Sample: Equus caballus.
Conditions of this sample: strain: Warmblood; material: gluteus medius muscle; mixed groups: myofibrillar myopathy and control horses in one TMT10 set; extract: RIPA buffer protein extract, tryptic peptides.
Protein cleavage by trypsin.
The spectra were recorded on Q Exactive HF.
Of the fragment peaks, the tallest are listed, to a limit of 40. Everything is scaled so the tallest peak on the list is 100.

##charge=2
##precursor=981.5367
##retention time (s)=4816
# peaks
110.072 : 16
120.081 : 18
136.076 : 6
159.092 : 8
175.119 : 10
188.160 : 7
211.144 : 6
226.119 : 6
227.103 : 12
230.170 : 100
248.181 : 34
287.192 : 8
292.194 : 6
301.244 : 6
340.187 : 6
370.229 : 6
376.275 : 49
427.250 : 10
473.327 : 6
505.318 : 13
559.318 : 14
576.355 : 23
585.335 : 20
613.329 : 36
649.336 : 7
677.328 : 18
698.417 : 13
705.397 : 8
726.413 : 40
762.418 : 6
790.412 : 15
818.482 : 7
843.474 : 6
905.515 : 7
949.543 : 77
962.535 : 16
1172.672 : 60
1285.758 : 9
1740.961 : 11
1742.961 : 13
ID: [+229.1629]-GM[+15.9949]GWLPLGSLEAEK[+229.1629] (99%)
Molecular formula: C83[13C]8H146N18[15N]2O25S; Calculated monoisotopic mass: 1961.0698 Da; Error: -5.6 ppm; Matched intensity: 71%; Cleavages seen: 10 of 13; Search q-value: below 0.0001; Organism: Equus caballus; Neutral mass: 1961.059 Da
Peak identities:
mz,ion
376.275,y1
505.318,y2
576.355,y3
705.397,y4
818.482,y5
905.515,y6
962.535,y7
1172.672,y9
1285.758,y10
287.192,b1
677.328,b4
790.412,b5
370.229,b2-CH4SO
427.250,b3-CH4SO
613.329,b4-CH4SO
726.413,b5-CH4SO
649.336,a4
762.418,a5
949.543,parent-CH4SO^2
159.092,imm W
230.170,whole tag